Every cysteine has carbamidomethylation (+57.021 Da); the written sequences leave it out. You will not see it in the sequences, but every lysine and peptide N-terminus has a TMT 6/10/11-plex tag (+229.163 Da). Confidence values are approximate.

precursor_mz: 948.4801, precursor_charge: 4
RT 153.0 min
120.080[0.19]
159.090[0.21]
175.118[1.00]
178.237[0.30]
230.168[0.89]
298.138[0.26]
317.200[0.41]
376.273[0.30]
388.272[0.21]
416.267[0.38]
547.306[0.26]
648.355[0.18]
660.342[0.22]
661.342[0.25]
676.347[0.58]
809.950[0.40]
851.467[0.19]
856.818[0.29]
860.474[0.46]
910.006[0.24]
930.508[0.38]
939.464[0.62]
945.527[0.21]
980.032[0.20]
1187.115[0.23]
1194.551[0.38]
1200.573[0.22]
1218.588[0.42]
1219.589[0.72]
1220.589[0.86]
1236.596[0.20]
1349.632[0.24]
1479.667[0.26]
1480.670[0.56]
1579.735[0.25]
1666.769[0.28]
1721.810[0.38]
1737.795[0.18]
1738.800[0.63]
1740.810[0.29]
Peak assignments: 120.080: imm F | 175.118: y1 | 230.168: intact tag | 809.950: b10²⁺ | 851.467: b11-H2O²⁺ | 860.474: b11²⁺ | 910.006: b12²⁺ | 945.527: b13²⁺ | 980.032: b14-H2O²⁺ | 1194.551: y10 | 1721.810: y29-H2O²⁺
Top hit: TEEKPIFSLDTVASAESM(+15.99)SVYDDIDADVLR
Conf.: 60%
Precursor neutral mass: 3789.891 Da

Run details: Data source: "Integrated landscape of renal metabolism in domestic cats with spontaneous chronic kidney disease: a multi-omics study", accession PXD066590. The sample was taken from Felis catus. Sample conditions: material: kidney cortex. The proteins underwent trypsin digestion. MS/MS acquired on Orbitrap Fusion Lumos.